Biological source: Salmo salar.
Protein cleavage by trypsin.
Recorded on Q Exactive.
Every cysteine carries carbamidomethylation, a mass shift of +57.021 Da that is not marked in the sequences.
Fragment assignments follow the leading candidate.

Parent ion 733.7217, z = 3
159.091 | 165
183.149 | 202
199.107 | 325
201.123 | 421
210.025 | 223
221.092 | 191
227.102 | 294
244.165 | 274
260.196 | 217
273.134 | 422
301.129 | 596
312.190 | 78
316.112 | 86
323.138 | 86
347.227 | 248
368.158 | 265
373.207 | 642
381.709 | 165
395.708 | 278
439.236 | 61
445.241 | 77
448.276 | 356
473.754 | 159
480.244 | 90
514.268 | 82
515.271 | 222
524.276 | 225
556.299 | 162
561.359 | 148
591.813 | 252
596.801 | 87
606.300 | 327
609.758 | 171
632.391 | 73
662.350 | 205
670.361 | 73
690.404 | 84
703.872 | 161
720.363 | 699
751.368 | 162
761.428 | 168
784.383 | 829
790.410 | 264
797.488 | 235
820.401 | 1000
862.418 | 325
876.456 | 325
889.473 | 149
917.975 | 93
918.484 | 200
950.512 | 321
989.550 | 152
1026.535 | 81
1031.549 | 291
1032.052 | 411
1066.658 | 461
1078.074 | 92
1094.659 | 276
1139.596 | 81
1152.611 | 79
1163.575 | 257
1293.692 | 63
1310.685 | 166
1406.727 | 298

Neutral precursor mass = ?
2198.143 Da, where the mass equals 3 times (m/z − 1.00728).

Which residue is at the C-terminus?
Lysine, symbol K.

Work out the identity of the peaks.
| m/z | ion |
|---|---|
| 260.196 | y2 +IK |
| 347.227 | y3 +S |
| 448.276 | y4 +T |
| 561.359 | y5 +I |
| 632.391 | y6 +A |
| 876.456 | y8 +DE |
| 989.550 | y9 +L |
| 1152.611 | y10 +Y |
| 1310.685 | y12 +GT |
| 1031.549 | y18^2 |
| 301.129 | b2 +HY |
| 556.299 | b4 +VR |
| 790.410 | b6 +PH |
| 395.708 | b6^2 |
| 889.473 | b7 +V |
| 445.241 | b7^2 |
| 473.754 | b8^2 +G |
| 524.276 | b9^2 +T |
| 662.350 | b11^2 +YL |
| 784.383 | b13^2 +DE |
| 515.271 | b9-18^2 |
| 596.801 | b10-18^2 |
| 273.134 | a2 |
| 316.112 | int. DEA |
| 373.207 | int. AITS |
| 1032.052 | y18^2+i |

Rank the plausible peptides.
HYVRPHVGTYLDEAITSIK
Probability: 99%